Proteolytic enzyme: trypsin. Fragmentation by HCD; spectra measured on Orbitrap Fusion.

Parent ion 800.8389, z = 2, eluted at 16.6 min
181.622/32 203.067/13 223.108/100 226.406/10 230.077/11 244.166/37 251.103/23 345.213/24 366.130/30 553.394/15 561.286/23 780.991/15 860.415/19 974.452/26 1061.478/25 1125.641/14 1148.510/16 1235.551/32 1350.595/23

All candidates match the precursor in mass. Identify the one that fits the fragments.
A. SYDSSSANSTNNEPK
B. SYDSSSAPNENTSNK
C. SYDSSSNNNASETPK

Answer: C, SYDSSSNNNASETPK. The counts of b and y ions that match are 8 for A, 7 for B and 11 for C.

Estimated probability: 99%
Explained peaks: 223.108 (a2), 244.166 (y2), 1235.551 (y12), 366.130 (b3), 974.452 (y9), 1061.478 (y10), 345.213 (y3), 251.103 (b2), 1350.595 (y13), 561.286 (y5), 860.415 (y8), 1148.510 (y11), 203.067 (int DS)